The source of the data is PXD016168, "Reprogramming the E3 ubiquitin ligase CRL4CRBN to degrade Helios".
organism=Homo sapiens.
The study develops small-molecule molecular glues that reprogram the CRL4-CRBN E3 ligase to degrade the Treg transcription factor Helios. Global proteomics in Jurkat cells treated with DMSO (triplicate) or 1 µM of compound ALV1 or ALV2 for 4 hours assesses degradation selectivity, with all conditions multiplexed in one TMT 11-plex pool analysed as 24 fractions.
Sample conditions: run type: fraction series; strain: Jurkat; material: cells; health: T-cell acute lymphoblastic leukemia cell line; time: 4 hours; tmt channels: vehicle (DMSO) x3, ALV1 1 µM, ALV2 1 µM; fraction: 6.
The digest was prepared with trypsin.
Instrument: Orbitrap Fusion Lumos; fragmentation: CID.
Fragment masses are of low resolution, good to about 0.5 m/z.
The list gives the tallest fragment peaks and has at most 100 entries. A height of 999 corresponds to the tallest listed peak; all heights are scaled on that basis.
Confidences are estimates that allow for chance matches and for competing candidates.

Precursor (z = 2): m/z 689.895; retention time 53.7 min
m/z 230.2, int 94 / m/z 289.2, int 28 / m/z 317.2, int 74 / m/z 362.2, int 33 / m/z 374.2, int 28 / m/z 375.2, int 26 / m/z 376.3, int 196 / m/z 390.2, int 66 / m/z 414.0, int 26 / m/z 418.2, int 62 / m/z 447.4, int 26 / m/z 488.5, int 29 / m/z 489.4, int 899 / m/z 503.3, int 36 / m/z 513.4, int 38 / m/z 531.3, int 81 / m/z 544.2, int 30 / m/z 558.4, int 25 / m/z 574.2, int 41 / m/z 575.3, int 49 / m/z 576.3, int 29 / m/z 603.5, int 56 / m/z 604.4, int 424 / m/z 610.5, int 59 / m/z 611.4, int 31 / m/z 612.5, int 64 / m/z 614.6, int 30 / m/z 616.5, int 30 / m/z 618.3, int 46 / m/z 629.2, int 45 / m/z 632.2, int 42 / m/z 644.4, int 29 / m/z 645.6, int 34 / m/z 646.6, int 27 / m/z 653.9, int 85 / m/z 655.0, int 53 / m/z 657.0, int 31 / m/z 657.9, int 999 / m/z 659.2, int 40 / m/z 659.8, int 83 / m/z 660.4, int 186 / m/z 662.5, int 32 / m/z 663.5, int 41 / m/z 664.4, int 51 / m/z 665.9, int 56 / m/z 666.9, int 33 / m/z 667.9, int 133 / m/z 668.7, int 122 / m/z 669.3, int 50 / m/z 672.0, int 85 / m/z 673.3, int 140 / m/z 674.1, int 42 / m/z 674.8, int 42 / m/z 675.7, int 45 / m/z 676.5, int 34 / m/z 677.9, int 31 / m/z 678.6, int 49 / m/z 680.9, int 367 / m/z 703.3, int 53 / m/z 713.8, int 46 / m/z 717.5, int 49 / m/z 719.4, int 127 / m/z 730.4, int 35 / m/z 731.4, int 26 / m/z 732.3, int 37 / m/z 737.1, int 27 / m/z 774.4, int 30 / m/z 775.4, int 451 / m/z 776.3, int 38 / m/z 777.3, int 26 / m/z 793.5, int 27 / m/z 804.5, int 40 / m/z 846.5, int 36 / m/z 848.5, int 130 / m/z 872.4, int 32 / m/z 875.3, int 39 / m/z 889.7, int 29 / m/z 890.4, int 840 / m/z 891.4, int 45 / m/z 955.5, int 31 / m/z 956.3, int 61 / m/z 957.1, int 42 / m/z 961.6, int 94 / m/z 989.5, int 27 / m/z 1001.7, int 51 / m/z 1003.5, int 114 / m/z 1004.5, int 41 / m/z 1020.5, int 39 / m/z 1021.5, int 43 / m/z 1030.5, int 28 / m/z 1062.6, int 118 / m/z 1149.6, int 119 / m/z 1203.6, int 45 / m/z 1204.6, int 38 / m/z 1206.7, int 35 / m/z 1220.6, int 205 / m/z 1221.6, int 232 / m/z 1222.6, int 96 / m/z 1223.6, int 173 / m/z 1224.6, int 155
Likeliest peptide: [TMT6plex]-STIEDDLK[TMT6plex], probability 0.99
Mods: a TMT 6/10/11-plex tag on the N-terminus and a TMT 6/10/11-plex tag on K8; Molecular formula: C54[13C]8H105N11[15N]2O21; Theoretical neutral mass: 1377.7757 Da; Cleavages seen: 7 of 7; Protein match: Signal-induced proliferation-associated 1-like protein 3 (SIPA1L3, O60292); Protein positions: 1508-1515; Neutral mass: 1377.775 Da; Residues whose order the peaks leave open: none
Peak assignments: a(1) 289.2, b(1) 317.2, y(1) 376.3, a(2) 390.2, b(2) 418.2, y(2) 489.4, a(3) 503.3, b(3)-H2O 513.4, b(3) 531.3, y(3) 604.4, b(4) 660.4, p-H2O²⁺ 680.9, y(4) 719.4, b(5) 775.4, b(5) M+1 776.3, y(5) 848.5, b(6)-H2O 872.4, b(6) 890.4, b(6) M+1 891.4, y(6) 961.6, b(7) 1003.5, b(7) M+1 1004.5, y(7) 1062.6